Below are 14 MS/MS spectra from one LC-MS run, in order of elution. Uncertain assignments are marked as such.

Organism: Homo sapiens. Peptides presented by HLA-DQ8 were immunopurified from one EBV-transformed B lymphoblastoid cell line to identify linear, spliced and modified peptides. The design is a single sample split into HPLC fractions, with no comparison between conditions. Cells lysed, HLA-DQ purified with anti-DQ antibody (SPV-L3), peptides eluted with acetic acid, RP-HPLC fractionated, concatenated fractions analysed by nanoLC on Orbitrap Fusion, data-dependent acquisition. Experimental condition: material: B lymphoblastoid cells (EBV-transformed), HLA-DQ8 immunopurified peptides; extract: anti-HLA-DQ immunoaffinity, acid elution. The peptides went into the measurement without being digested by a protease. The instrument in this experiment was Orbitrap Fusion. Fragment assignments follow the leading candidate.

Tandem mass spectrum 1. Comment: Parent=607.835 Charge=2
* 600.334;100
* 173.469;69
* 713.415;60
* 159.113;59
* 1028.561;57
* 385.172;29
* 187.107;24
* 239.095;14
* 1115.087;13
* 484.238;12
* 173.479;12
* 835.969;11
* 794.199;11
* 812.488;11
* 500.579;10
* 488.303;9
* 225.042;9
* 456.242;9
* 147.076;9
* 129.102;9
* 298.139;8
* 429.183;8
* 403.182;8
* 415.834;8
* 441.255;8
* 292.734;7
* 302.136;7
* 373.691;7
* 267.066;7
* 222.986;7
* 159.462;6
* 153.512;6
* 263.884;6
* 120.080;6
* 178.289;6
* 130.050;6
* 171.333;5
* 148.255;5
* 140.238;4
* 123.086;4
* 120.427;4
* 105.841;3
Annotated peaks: 600.334 (y6), 713.415 (y7), 812.488 (y8), 1028.561 (y10), 187.107 (b2), 302.136 (b3), 403.182 (b4), 385.172 (b4-H2O), 484.238 (b5-H2O), 159.113 (a2)
Peptide: SVDTVIPAGEKV 0.90
Mods: none
Intensity explained: 55%

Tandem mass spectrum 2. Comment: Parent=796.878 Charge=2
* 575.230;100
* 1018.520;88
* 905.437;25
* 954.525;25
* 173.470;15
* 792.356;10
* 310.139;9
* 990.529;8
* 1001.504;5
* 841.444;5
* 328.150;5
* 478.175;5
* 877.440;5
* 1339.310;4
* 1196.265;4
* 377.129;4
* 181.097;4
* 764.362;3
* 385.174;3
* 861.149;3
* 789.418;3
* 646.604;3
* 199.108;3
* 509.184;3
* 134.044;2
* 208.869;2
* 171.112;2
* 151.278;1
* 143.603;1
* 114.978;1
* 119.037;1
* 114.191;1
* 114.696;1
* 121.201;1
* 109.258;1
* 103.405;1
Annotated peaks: 134.044 (y1), 377.129 (y4), 478.175 (y5), 575.230 (y6), 792.356 (b7), 905.437 (b8), 1018.520 (b9), 199.108 (b2-NH3), 841.444 (b8-CH4SO), 954.525 (b9-CH4SO), 1001.504 (b9-NH3), 764.362 (a7), 877.440 (a8), 990.529 (a9), 310.139 (PTE-H2O internal), 328.150 (PTE internal)
Peptide: KSSEM[Oxidation]NVLIPTEGGD 0.90
Mods: oxidation on M5
Intensity explained: 84%

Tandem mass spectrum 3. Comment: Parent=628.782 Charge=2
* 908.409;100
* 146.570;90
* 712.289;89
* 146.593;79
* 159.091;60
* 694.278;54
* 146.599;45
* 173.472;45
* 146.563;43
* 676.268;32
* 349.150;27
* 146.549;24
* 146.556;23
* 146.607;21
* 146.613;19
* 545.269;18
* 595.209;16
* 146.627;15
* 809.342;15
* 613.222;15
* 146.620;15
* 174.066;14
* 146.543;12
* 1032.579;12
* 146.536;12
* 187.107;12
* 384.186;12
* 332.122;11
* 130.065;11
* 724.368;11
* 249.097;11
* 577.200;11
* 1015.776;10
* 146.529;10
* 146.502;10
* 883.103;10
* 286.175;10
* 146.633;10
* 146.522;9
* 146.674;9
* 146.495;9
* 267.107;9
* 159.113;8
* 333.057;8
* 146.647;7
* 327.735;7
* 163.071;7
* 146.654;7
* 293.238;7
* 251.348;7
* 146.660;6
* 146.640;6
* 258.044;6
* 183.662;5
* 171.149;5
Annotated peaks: 163.071 (y2), 349.150 (y3), 545.269 (y5), 267.107 (b2), 613.222 (b6), 712.289 (b7), 809.342 (b8), 908.409 (b9), 249.097 (b2-H2O), 595.209 (b6-H2O), 694.278 (b7-H2O), 159.091 (immonium W)
Peptide: EHGDSSVPVWSG 0.98
Mods: none
Intensity explained: 36%

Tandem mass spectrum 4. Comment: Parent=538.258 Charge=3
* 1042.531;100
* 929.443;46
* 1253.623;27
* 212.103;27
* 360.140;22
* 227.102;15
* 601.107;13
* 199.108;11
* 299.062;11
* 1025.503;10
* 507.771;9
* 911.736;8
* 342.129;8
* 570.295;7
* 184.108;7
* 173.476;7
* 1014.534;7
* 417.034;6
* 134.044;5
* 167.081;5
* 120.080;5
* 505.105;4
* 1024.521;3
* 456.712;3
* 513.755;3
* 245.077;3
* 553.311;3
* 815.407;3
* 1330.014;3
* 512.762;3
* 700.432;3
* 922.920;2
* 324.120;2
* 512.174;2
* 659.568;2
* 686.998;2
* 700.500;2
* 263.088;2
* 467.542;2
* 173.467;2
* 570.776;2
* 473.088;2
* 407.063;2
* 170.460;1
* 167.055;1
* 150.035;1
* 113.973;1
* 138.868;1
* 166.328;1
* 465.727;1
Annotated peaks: 134.044 (y1), 263.088 (y2), 360.140 (y3), 553.311 (b5), 815.407 (b7), 929.443 (b8), 1042.531 (b9), 570.295 (b10++), 1253.623 (b11), 245.077 (y2-H2O), 342.129 (y3-H2O), 456.712 (b8-NH3++), 1024.521 (b9-H2O), 1025.503 (b9-NH3), 512.762 (b9-H2O++), 1014.534 (a9), 184.108 (PN-CO internal), 199.108 (PE-CO internal), 212.103 (PN internal), 227.102 (PE internal), 120.080 (immonium F)
Peptide: KHSTVFDNLPNPED 0.98
Mods: none
Intensity explained: 76%

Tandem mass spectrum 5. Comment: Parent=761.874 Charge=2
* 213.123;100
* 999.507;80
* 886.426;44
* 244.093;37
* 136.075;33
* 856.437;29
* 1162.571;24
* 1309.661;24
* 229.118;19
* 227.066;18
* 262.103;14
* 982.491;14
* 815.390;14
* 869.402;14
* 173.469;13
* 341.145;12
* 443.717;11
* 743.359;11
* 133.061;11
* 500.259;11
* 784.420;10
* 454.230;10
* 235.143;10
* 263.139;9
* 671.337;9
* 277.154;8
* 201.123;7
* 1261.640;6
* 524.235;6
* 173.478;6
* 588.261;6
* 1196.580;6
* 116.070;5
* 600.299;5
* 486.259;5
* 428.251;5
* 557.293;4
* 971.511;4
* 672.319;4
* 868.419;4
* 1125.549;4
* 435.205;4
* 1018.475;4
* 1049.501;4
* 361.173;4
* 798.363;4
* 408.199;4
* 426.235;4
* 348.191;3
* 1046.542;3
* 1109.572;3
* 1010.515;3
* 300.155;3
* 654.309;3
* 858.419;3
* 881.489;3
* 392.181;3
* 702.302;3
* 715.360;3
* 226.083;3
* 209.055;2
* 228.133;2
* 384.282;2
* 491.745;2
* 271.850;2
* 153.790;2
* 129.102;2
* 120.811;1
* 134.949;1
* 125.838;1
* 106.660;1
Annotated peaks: 133.061 (y1), 262.103 (y2), 361.173 (y3), 524.235 (y4), 588.261 (b5), 702.302 (b6), 815.390 (b7), 408.199 (b7++), 886.426 (b8), 443.717 (b8++), 999.507 (b9), 500.259 (b9++), 1162.571 (b10), 1261.640 (b11), 244.093 (y2-H2O), 798.363 (b7-NH3), 868.419 (b8-H2O), 869.402 (b8-NH3), 435.205 (b8-NH3++), 982.491 (b9-NH3), 491.745 (b9-NH3++), 971.511 (a9), 201.123 (VE-CO internal), 228.133 (NL internal), 229.118 (VE internal), 235.143 (YV-CO internal), 263.139 (YV internal), 277.154 (LY internal), 348.191 (ALY internal), 392.181 (YVE internal), 136.075 (immonium Y)
Peptide: SQKDENLALYVEN 0.99
Mods: none
Intensity explained: 55%

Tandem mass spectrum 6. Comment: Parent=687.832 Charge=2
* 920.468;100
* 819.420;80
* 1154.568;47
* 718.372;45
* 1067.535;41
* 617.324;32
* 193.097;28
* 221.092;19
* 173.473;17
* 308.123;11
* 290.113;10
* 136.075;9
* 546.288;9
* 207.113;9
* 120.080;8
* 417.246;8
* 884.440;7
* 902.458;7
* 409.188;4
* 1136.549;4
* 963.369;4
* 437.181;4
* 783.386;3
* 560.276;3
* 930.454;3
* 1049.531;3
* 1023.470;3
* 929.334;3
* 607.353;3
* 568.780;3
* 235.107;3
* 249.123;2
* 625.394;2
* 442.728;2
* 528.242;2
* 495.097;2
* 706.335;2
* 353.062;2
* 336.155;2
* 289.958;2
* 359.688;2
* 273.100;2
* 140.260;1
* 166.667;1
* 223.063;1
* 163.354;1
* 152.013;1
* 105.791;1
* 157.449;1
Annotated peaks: 417.246 (y3), 546.288 (y4), 617.324 (y5), 718.372 (y6), 359.688 (y6++), 819.420 (y7), 920.468 (y8), 1067.535 (y9), 1154.568 (y10), 221.092 (b2), 308.123 (b3), 902.458 (y8-H2O), 1049.531 (y9-H2O), 1136.549 (y10-H2O), 568.780 (y10-H2O++), 290.113 (b3-H2O), 437.181 (b4-H2O), 193.097 (a2), 207.113 (SF-CO internal), 235.107 (SF internal), 249.123 (FT internal), 336.155 (SFT internal), 120.080 (immonium F), 136.075 (immonium Y)
Peptide: GYSFTTTAEREI 0.99
Mods: none
Intensity explained: 87%

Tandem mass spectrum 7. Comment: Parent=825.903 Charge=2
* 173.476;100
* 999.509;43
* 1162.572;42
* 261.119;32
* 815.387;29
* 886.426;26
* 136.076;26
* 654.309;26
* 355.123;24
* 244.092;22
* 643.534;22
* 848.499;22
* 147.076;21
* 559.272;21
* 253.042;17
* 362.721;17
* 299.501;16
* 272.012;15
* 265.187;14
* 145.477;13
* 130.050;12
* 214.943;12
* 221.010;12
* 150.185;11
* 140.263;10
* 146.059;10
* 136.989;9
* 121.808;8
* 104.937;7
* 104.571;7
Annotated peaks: 147.076 (y1), 261.119 (y2), 815.387 (b7), 886.426 (b8), 999.509 (b9), 1162.572 (b10), 130.050 (y1-NH3), 244.092 (y2-NH3), 136.076 (immonium Y)
Peptide: SQKDENLALYVENQ 0.90
Mods: none
Intensity explained: 39%

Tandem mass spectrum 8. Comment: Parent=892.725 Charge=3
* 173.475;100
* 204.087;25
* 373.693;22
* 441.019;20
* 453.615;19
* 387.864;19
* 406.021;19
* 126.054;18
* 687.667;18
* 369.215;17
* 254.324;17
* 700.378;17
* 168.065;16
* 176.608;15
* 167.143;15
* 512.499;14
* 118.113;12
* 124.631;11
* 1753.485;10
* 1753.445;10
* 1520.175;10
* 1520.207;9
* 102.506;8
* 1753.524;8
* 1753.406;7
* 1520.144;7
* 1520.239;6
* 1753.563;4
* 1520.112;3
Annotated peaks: no assignments
Peptide: unknown

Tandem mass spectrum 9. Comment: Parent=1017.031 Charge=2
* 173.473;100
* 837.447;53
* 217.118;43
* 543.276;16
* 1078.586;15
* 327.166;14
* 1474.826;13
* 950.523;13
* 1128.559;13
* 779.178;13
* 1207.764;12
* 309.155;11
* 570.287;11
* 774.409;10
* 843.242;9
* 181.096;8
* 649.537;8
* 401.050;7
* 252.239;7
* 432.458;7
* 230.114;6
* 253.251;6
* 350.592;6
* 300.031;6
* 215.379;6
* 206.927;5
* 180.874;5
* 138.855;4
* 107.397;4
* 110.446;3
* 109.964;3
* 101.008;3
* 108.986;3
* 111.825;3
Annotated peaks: 217.118 (y2), 543.276 (y5), 570.287 (b6), 837.447 (b9), 950.523 (b10), 1078.586 (b11), 327.166 (y3-H2O)
Peptide: LPGSSQPAVLQPSVEPTQPT 0.90
Mods: none
Intensity explained: 37%

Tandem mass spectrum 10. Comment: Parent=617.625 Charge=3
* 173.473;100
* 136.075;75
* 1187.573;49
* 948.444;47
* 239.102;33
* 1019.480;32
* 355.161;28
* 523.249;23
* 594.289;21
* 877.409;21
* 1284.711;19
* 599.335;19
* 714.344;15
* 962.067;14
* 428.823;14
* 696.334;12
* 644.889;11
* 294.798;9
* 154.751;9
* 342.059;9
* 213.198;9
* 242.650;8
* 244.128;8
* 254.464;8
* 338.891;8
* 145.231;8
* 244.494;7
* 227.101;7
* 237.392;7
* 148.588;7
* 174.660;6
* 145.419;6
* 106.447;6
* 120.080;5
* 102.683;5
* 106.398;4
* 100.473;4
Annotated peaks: 239.102 (y2), 714.344 (b7), 877.409 (b8), 948.444 (b9), 1019.480 (b10), 1187.573 (b12), 696.334 (b7-H2O), 227.101 (PE internal), 355.161 (PEQ internal), 523.249 (PAPEQ internal), 594.289 (PAPEQA internal), 136.075 (immonium Y)
Peptide: SPPPYTAYAAPAPEQAYG 0.90
Mods: none
Intensity explained: 54%

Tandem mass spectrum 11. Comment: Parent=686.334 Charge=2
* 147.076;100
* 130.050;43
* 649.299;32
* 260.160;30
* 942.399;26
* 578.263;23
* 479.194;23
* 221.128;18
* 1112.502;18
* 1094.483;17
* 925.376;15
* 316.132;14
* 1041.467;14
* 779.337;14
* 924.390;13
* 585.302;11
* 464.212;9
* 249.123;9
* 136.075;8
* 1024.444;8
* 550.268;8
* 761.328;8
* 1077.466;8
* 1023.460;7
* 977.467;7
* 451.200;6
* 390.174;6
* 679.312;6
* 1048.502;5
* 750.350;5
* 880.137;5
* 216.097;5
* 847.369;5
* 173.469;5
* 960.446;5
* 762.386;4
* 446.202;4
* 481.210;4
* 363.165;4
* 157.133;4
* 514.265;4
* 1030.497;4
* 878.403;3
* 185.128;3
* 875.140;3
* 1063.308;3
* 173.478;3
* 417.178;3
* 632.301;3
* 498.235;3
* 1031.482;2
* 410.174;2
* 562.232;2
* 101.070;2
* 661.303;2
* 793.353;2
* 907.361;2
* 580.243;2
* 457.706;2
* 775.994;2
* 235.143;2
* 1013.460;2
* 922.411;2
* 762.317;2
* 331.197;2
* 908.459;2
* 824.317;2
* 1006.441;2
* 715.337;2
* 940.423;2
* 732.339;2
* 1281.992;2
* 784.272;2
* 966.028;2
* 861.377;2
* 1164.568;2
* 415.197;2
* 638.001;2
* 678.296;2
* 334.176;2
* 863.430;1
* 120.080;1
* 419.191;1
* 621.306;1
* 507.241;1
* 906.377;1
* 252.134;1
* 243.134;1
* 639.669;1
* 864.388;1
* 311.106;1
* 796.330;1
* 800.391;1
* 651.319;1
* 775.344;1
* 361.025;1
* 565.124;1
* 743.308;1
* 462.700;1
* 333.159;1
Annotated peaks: 147.076 (y1), 260.160 (y2), 331.197 (y3), 908.459 (y8), 249.123 (b2), 363.165 (b3), 464.212 (b4), 632.301 (b6), 779.337 (b7), 942.399 (b8), 1041.467 (b9), 1112.502 (b10), 130.050 (y1-NH3), 243.134 (y2-NH3), 446.202 (b4-H2O), 715.337 (b7-CH4SO), 761.328 (b7-H2O), 762.317 (b7-NH3), 878.403 (b8-CH4SO), 924.390 (b8-H2O), 925.376 (b8-NH3), 977.467 (b9-CH4SO), 1023.460 (b9-H2O), 1024.444 (b9-NH3), 1048.502 (b10-CH4SO), 221.128 (a2), 157.133 (AI-CO internal), 185.128 (AI internal), 216.097 (NT internal), 311.106 (M[Oxidation]Y internal), 316.132 (PAM[Oxidation] internal), 334.176 (YVA internal), 410.174 (M[Oxidation]YV internal), 417.178 (TPAM[Oxidation] internal), 479.194 (PAM[Oxidation]Y internal), 481.210 (AM[Oxidation]YV internal), 578.263 (PAM[Oxidation]YV internal), 649.299 (PAM[Oxidation]YVA internal), 101.070 (immonium Q), 120.080 (immonium F), 136.075 (immonium Y)
Peptide: TFNTPAM[Oxidation]YVAIQ 0.99
Mods: oxidation on M7
Intensity explained: 74%

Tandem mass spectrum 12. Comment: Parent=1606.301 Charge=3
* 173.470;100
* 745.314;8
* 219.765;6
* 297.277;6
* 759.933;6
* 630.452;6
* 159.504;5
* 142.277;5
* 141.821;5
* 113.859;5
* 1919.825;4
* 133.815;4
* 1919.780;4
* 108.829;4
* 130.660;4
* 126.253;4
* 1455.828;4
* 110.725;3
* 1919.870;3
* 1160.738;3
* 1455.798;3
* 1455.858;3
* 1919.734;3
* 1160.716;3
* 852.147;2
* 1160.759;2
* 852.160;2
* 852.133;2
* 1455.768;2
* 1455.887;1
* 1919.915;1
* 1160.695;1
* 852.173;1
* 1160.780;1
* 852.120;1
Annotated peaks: no assignments
Peptide: no peptide assigned

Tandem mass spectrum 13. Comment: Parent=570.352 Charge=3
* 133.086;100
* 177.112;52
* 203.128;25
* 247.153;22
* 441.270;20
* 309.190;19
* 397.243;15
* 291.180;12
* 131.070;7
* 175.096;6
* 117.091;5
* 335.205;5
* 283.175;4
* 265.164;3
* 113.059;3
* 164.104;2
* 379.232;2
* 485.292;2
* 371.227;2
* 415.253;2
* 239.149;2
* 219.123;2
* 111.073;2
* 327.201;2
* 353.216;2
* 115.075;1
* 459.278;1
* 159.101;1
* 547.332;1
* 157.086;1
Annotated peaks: no assignments
Peptide: no reliable match

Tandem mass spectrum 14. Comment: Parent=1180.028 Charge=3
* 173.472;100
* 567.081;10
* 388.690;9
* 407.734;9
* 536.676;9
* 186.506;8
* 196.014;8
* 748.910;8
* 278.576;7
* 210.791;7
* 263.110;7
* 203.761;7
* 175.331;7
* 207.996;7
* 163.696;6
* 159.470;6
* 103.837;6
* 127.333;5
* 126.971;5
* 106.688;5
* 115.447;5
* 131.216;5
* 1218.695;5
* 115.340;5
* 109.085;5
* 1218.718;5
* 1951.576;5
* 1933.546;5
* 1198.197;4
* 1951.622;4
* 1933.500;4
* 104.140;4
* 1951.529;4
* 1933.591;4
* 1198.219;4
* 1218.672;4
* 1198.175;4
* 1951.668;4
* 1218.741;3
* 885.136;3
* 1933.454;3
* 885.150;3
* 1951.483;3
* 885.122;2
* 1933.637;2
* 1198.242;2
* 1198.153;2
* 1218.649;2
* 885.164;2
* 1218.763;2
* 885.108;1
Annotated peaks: no assignments
Peptide: none found